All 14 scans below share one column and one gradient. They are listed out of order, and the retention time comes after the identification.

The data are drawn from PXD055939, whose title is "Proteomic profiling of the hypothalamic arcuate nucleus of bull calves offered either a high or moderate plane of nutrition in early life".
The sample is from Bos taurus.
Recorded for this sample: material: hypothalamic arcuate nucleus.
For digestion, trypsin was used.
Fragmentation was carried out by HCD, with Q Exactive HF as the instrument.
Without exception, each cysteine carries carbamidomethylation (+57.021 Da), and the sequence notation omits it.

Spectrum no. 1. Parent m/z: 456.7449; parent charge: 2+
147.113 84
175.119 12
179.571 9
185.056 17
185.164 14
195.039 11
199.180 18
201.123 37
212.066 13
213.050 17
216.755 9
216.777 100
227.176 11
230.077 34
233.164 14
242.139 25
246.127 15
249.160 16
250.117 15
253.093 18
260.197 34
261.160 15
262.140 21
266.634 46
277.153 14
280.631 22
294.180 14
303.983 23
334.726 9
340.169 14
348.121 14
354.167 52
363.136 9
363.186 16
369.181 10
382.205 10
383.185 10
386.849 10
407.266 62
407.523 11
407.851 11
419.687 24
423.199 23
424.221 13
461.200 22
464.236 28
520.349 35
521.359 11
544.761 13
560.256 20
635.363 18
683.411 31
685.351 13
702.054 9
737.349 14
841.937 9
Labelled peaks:
y1	147.113
b2-18	212.066
b2-17	213.050
b2	230.077
y2	260.197
y3	407.266
int(YLF)	424.221
y4	520.349
y5	683.411
Candidate: DNYLFLK
Estimated confidence: 99%
Other contenders: -
Another precursor seems to contribute: HDLGHFMLHCLTTDK, 4+, precursor 456.97. Ions: b2 253.093, y2 262.140, y3 363.186, b4 423.199, y4 464.236, b5 560.256, y6 737.349
Retention time: 69.3 min

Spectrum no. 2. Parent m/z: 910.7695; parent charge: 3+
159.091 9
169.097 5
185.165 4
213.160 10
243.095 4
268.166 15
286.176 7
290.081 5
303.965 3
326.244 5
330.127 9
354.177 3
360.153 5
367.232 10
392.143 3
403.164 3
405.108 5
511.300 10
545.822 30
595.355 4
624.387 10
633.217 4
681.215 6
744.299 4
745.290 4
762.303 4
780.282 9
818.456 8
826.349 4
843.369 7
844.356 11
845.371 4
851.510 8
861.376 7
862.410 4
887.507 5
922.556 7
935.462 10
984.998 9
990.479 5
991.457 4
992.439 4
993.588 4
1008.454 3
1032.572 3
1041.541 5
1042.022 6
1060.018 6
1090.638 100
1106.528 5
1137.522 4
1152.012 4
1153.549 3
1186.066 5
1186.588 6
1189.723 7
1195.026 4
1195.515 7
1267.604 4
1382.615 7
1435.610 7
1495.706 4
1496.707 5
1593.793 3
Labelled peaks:
int(PA)	169.097
int(LV-28)	185.165
int(LV)	213.160
int(VPA)	268.166
int(CE)	290.081
int(PAAN)	354.177
b4	360.153
int(FED)	392.143
int(CEL)	403.164
int(EDC)	405.108
y5	511.300
y11(2+)	545.822
y12(2+)	595.355
y6	624.387
b7-18	744.299
b7-17	745.290
b7	762.303
b8-18	843.369
b8-17	844.356
y8	851.510
b8	861.376
y9	922.556
y17(2+)	935.462
y18(2+)	984.998
y10	993.588
b9	1008.454
y19(2+)	1041.541
y11	1090.638
y21(2+)	1186.066
y12	1189.723
y15	1593.793
Candidate: GSNTCELVFEDCEVPAANILGHLGK
Estimated confidence: 99%
Other contenders: -
Retention time: 97.5 min

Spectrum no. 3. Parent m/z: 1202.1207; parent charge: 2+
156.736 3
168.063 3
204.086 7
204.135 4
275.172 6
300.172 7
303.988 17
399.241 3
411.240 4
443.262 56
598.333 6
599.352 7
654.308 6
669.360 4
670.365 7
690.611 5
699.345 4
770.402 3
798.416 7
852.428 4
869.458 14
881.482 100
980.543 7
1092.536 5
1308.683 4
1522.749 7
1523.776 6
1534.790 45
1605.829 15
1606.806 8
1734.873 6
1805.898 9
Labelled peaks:
y2	204.135
y3	275.172
b2	300.172
b3	399.241
y5	443.262
b5	598.333
y7	599.352
int(PEQEAV)	654.308
b7	798.416
b8-17	852.428
b8	869.458
y11	881.482
y12	980.543
y15	1308.683
b14	1522.749
y17	1534.790
y18	1605.829
y19	1734.873
y20	1805.898
Candidate: WLVQAAEAPEQEAVPGGAGVPAAGK
Estimated confidence: 99%
Other contenders: -
Retention time: 73.4 min

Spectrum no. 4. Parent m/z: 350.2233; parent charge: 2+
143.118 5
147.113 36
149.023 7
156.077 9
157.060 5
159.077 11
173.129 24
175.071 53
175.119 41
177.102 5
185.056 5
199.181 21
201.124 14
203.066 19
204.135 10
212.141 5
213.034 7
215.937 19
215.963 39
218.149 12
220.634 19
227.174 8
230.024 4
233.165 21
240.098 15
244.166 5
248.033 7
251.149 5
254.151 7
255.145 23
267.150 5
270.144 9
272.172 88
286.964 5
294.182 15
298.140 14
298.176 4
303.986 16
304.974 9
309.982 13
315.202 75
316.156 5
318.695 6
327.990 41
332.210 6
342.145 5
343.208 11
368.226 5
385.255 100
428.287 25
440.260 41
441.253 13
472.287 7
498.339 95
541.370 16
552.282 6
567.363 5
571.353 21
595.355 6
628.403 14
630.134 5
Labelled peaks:
y1	147.113
b2	159.077
y2-17	201.124
y2	218.149
a3	244.166
b3-18	254.151
y3-17	298.176
y3	315.202
y4	428.287
y5	541.370
y6	628.403
Candidate: ASLLPAK
Estimated confidence: 99%
Other contenders: -
Retention time: 36.2 min

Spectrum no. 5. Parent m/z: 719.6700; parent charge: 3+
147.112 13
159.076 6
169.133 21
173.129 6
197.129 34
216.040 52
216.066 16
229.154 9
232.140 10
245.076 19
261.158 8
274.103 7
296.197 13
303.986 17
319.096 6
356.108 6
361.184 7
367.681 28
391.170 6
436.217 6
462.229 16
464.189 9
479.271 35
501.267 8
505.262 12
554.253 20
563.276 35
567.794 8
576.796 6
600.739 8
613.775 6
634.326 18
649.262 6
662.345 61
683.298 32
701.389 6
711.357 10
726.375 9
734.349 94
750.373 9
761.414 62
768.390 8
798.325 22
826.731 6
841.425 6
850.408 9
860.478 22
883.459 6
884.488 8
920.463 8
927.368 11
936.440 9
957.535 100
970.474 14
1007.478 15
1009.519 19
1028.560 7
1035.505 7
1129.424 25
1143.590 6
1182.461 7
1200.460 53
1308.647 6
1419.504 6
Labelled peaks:
int(PV-28)	169.133
int(PV)	197.129
y2	232.140
int(ED)	245.076
int(SDA)	274.103
int(PVV)	296.197
y3	361.184
y4	462.229
b8(2+)	464.189
y9(2+)	479.271
b5	554.253
y5	563.276
b11(2+)	600.739
b12(2+)	649.262
y6	662.345
b6	683.298
y7	761.414
b7	798.325
y8	860.478
b8	927.368
y9	957.535
y10	1028.560
b10	1129.424
y11	1143.590
b11-18	1182.461
b11	1200.460
Candidate: HTESVEDESDAPVVVTTEGR
Estimated confidence: 99%
Other contenders: -
Retention time: 43.6 min

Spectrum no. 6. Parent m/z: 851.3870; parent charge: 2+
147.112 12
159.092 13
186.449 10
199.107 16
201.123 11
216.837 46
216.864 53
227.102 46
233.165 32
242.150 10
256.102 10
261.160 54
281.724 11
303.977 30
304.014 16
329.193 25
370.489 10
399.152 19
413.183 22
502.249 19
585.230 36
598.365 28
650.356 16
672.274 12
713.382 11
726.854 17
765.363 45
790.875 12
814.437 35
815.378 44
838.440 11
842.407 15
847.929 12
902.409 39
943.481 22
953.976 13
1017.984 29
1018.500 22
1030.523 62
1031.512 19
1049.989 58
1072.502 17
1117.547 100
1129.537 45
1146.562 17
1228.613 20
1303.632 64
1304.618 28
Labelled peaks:
W immonium	159.092
y3	329.193
b4	399.152
int(PEW)	413.183
b5	585.230
y6	598.365
y7	713.382
y14(2+)	765.363
y8	814.437
y9	943.481
y10	1030.523
y11	1117.547
y12	1303.632
Candidate: GDPEWSSETDGLVGPR
Estimated confidence: 99%
Other contenders: -
Retention time: 62.2 min

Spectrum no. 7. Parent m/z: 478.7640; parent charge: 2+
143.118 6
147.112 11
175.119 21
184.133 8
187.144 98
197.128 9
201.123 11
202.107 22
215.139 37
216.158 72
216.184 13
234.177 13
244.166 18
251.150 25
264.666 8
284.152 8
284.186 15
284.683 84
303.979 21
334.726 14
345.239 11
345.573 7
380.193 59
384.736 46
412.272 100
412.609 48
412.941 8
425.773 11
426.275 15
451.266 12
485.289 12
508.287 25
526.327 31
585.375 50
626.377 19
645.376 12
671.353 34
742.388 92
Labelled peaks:
y1	175.119
a2	187.144
b2-18	197.128
b2	215.139
y3	451.266
y4	508.287
y5	671.353
y6	742.388
Candidate: TLAYGYIR
Estimated confidence: 99%
Other contenders: -
Retention time: 52.8 min

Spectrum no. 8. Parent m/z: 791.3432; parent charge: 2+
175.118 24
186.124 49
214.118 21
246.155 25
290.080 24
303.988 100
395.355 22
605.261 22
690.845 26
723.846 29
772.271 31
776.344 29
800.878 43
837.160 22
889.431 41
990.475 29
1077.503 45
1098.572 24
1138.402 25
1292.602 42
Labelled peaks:
y1	175.118
y2	246.155
b2	290.080
y8	776.344
y9	889.431
y10	990.475
y11	1077.503
y13	1292.602
Candidate: CESQSTLDASAGEAR
Estimated confidence: 99%
Other contenders: -
Retention time: 25.3 min

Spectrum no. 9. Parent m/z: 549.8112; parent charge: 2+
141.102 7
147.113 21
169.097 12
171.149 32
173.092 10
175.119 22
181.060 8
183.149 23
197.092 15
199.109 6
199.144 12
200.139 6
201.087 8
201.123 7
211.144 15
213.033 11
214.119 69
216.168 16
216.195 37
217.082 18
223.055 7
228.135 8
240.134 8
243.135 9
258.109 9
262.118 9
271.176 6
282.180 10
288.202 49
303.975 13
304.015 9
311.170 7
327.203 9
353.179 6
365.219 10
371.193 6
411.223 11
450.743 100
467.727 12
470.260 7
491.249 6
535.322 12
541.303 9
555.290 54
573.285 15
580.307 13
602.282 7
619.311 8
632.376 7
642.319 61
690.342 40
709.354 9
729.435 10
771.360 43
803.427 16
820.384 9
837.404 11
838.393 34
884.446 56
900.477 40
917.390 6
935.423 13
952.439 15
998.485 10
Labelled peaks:
y1	147.113
a2	171.149
b2	199.144
int(PLA)	282.180
y9(2+)	450.743
y5	491.249
p-17(2+)	541.303
y6-17	602.282
y6	619.311
y7	690.342
y8	803.427
y9	900.477
Candidate: VVPLAQTEGGK
Estimated confidence: 99%
Other contenders: -
Another precursor seems to contribute: VNLESPGPER, 2+, precursor 549.28. Ions: y1 175.119, b2 214.119, b3 327.203, y5 555.290, y6 642.319, y7 771.360, y8 884.446, y9 998.485
Retention time: 32.4 min

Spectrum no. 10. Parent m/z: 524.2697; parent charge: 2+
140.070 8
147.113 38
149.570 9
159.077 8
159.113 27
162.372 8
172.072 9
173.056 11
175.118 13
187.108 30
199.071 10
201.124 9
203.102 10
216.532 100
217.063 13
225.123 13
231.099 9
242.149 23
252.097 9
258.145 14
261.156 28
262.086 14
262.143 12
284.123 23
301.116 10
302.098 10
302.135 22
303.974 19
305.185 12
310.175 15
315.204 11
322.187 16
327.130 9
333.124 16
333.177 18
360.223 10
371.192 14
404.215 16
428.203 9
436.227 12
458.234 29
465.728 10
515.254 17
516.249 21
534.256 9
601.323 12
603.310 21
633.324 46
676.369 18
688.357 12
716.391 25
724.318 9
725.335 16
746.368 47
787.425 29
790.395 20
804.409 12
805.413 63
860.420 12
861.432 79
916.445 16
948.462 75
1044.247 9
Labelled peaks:
y1	147.113
a2	159.113
b2	187.108
y2	262.143
int(DAD)	302.098
y3	333.177
y9-18(2+)	465.728
y7	804.409
y8	861.432
y9	948.462
Candidate: VSGDKLDADK
Estimated confidence: 99%
Other contenders: -
Another precursor seems to contribute: M[+15.9949]NALNEVNK, 2+, precursor 524.76. Ions: y2 261.156, b2 262.086, b3 333.124, y3 360.223, y5 603.310, y6 716.391
Retention time: 23.9 min

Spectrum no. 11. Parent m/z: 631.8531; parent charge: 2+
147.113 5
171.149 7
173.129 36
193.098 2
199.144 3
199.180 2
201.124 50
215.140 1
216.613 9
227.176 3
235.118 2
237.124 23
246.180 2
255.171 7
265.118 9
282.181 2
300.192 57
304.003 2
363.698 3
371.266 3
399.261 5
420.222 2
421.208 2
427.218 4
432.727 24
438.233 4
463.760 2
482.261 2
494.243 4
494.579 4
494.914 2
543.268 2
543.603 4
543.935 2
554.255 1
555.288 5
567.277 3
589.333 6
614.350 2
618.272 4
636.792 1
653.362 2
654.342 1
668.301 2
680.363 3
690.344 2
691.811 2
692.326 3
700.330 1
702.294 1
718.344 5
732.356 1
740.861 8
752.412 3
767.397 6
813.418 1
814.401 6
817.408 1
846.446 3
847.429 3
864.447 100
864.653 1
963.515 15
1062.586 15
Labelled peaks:
y1	147.113
int(VV-28)	171.149
a2	173.129
int(VV)	199.144
b2	201.124
b3-18	282.181
b3	300.192
a4	371.266
b4	399.261
y3-18	420.222
y3-17	421.208
int(PSLE)	427.218
y7(2+)	432.727
y3	438.233
y8(2+)	482.261
y4	567.277
y5	680.363
int(PSLEQY)	718.344
y6	767.397
y7	864.447
y8	963.515
y9	1062.586
Candidate: SIVVPSLEQYK
Estimated confidence: 99%
Other contenders: -
Retention time: 70.2 min

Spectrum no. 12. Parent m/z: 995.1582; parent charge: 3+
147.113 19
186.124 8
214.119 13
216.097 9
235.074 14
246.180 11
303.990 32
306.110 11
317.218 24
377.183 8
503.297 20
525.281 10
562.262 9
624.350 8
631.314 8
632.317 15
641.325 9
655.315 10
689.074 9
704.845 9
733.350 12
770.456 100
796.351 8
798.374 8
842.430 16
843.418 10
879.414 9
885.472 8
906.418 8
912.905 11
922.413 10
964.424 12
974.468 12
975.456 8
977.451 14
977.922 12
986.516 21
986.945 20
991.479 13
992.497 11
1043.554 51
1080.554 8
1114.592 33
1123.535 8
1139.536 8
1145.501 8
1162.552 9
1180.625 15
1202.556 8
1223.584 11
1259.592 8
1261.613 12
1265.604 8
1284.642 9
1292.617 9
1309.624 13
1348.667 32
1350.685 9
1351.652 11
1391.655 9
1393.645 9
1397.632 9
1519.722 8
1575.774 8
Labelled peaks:
y1	147.113
a2	186.124
b2	214.119
int(TN)	216.097
int(SM[+15.9949])	235.074
y2	246.180
int(SM[+15.9949]A)	306.110
y3	317.218
b3	377.183
y4	503.297
int(PGLWA)	525.281
b5	562.262
int(PGLWAV)	624.350
y12(2+)	631.314
y7	770.456
y8	885.472
b9-17	974.468
y9	986.516
b9	991.479
y10	1043.554
y11	1114.592
b11-17	1145.501
b11	1162.552
y12	1261.613
b12	1309.624
y13	1348.667
b13-17	1391.655
b15-17	1519.722
y16	1575.774
Candidate: VNYGQTTNINGFVGAVSM[+15.9949]AGTDPGLWAVK
Estimated confidence: 99%
Other contenders: -
Retention time: 98.3 min

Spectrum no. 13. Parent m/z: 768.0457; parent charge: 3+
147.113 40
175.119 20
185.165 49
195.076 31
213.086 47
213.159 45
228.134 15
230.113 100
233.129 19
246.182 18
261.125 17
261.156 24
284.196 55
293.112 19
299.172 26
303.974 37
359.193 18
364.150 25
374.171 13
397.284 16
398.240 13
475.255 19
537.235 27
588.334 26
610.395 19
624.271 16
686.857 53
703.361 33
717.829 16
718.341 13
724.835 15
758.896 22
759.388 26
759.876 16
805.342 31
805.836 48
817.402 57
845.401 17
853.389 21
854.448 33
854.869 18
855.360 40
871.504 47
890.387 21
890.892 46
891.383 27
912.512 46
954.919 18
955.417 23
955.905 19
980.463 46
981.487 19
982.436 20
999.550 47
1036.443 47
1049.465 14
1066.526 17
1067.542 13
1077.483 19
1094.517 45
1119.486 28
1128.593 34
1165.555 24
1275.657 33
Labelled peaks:
y1	147.113
a2	185.165
b2	213.159
y2	246.182
b3	284.196
int(AIN)	299.172
b4	397.284
int(AINV)	398.240
y4	475.255
y5	588.334
b6	610.395
y6	703.361
y13(2+)	724.835
y7	817.402
b8	854.448
y8	980.463
b10	1066.526
y9-17	1077.483
y9	1094.517
y10	1165.555
Candidate: VIAINVEDPDAANYNDINDVK
Estimated confidence: 99%
Other contenders: -
Retention time: 73.5 min

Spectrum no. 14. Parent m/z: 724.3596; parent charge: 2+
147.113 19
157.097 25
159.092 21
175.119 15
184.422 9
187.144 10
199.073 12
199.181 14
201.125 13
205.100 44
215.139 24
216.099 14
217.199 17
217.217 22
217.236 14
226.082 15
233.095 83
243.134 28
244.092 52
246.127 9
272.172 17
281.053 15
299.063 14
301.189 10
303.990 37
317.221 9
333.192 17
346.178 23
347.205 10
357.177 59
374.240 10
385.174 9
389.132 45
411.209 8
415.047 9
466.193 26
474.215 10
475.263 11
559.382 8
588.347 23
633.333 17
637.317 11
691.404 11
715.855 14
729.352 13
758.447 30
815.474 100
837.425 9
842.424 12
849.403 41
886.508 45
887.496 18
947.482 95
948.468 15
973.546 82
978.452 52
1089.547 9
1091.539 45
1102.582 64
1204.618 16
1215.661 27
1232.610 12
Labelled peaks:
y1	147.113
a2	216.099
b2-18	226.082
b2	244.092
b3	357.177
y3	374.240
y5	633.333
p-17(2+)	715.855
y7	849.403
y8	978.452
y9	1091.539
y10	1204.618
Candidate: NELLESEMQNLK
Estimated confidence: 99%
Other contenders: -
Another precursor seems to contribute: TMLESAGGLIQTAR, 2+, precursor 724.38. Ions: y1 175.119, b2 233.095, b3 346.178, y3 347.205, y4 475.263, y5 588.347, y7 758.447, y8 815.474, y9 886.508, y11 1102.582, y12 1215.661
Retention time: 68.3 min